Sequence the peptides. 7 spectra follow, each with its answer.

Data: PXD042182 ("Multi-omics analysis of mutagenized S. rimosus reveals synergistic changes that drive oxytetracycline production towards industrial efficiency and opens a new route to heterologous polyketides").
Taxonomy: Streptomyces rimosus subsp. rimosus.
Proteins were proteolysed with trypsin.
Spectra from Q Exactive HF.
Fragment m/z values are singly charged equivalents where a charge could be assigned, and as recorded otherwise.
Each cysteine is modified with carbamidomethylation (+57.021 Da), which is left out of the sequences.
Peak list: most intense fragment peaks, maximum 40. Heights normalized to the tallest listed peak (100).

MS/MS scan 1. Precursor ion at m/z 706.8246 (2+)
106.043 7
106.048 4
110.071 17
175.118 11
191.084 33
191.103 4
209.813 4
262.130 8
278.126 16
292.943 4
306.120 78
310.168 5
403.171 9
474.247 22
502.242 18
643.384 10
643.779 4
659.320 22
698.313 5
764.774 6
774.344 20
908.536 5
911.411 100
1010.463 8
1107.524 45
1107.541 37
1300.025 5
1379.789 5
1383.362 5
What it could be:
#1 [-17.0265]-QGHPVHDNQNQR - confident, 99%
Fragment matches: 110.071 -> Imm-H, 175.118 -> y1, 278.126 -> a3, 306.120 -> b3, 403.171 -> b4, 474.247 -> a5, 502.242 -> b5, 659.320 -> y5, 698.313 -> precursor-NH3²⁺, 774.344 -> y6, 911.411 -> y7, 1010.463 -> y8, 1107.524 -> y9

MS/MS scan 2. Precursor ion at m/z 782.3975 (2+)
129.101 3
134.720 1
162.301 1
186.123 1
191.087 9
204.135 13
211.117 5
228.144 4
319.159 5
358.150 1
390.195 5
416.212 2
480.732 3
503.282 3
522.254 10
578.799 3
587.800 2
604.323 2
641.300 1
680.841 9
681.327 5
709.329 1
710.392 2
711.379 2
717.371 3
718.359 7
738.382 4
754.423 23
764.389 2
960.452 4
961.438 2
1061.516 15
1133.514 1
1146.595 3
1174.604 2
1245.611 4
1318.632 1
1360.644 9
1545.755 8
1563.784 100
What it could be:
#1 ARPTGPHNETLADGK - confident, 99%
Fragment matches: 129.101 -> y1-H2O, 186.123 -> y2-H2O, 204.135 -> y2, 211.117 -> b2-NH3, 228.144 -> b2, 319.159 -> y3, 390.195 -> y4, 416.212 -> b8²⁺, 480.732 -> b9²⁺, 503.282 -> y5, 522.254 -> b10-H2O²⁺, 578.799 -> b11-H2O²⁺, 587.800 -> b11²⁺, 604.323 -> y6, 680.841 -> b13²⁺, 709.329 -> b14²⁺, 717.371 -> b7, 960.452 -> b9, 1061.516 -> b10, 1146.595 -> a11, 1174.604 -> b11, 1245.611 -> b12, 1318.632 -> y13-H2O, 1360.644 -> b13, 1563.784 -> precursor

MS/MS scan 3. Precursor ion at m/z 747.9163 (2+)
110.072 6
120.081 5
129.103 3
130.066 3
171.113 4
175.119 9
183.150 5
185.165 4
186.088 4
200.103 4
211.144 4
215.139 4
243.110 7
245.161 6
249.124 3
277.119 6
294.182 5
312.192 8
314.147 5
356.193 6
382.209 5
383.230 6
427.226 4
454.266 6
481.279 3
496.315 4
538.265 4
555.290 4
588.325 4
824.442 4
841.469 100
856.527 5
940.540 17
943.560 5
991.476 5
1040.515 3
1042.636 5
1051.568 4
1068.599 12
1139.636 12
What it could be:
#1 LGGQAQVPGVAGVWR - probable, 90%
Fragment matches: 171.113 -> b2, 175.119 -> y1, 186.088 -> int(GQ), 200.103 -> int(QA), 243.110 -> int(GGQ), 314.147 -> int(GGQA), 356.193 -> b4, 382.209 -> int(QVPG), 427.226 -> b5, 481.279 -> int(PGVAGV), 538.265 -> b6-NH3, 555.290 -> b6, 588.325 -> y5, 824.442 -> y8-NH3, 841.469 -> y8, 940.540 -> y9, 1051.568 -> y10-NH3, 1068.599 -> y10, 1139.636 -> y11

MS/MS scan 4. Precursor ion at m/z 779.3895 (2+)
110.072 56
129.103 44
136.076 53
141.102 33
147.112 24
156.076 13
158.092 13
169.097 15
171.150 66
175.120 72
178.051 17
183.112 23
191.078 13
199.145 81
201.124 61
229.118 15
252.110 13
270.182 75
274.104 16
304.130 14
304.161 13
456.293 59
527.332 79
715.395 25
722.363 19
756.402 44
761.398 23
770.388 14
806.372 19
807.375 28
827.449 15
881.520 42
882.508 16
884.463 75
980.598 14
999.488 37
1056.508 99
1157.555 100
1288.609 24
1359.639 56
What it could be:
#1 TPAGRTSGDRTGPER - probable, 90%
Fragment matches: 158.092 -> y1-NH3, 175.120 -> y1, 304.161 -> y2, 715.395 -> y6, 770.388 -> precursor-H2O²⁺, 999.488 -> b10, 1157.555 -> b12

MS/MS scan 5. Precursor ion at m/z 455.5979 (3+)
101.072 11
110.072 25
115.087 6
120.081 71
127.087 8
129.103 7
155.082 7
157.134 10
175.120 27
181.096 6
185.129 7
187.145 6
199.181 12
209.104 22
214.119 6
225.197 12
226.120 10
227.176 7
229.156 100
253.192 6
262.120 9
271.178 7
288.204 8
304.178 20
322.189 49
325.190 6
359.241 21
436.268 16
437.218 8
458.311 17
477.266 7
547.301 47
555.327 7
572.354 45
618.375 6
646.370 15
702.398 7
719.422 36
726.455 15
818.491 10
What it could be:
#1 HALPQVFNVALR - confident, 99%
Fragment matches: 101.072 -> Imm-Q, 110.072 -> Imm-H, 120.081 -> Imm-F, 157.134 -> int(AL-CO), 175.120 -> y1, 185.129 -> int(AL), 209.104 -> b2, 214.119 -> int(NV), 226.120 -> int(PQ), 262.120 -> int(FN), 271.178 -> y2-NH3, 288.204 -> y2, 304.178 -> b3-H2O, 322.189 -> b3, 325.190 -> int(PQV), 359.241 -> y3, 458.311 -> y4, 547.301 -> b5, 555.327 -> y5-NH3, 572.354 -> y5, 618.375 -> a6, 646.370 -> b6, 702.398 -> y6-NH3, 719.422 -> y6, 818.491 -> y7

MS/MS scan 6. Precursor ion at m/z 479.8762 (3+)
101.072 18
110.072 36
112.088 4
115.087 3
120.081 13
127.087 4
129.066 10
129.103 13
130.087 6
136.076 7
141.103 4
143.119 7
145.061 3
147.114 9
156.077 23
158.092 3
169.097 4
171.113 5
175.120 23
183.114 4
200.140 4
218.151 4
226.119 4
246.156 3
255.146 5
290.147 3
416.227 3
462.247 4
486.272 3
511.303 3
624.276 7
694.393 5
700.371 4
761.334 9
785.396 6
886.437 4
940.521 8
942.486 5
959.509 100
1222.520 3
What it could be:
#1 GASGGFAEHGGPAGEH - probable, 90%
Fragment matches: 101.072 -> a2, 110.072 -> Imm-H, 120.081 -> Imm-F, 129.066 -> b2, 156.077 -> y1, 226.119 -> int(GPA), 624.276 -> y7, 761.334 -> y8, 1222.520 -> y13

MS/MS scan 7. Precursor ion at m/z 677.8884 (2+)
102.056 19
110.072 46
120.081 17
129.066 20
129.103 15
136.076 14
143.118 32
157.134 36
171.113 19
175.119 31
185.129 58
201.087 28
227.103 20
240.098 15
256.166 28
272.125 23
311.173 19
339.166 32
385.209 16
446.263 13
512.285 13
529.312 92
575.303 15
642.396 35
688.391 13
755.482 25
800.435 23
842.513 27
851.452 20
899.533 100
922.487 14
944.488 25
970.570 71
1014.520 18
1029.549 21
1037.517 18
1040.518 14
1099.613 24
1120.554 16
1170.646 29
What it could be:
#1 ALAEAGSLLPGTVR - confident, 99%
Fragment matches: 102.056 -> Imm-E, 129.066 -> int(AG), 157.134 -> a2, 175.119 -> y1, 185.129 -> b2, 201.087 -> int(AE), 256.166 -> b3, 272.125 -> int(AEA), 385.209 -> b4, 512.285 -> y5-NH3, 529.312 -> y5, 642.396 -> y6, 755.482 -> y7, 842.513 -> y8, 899.533 -> y9, 970.570 -> y10, 1099.613 -> y11, 1170.646 -> y12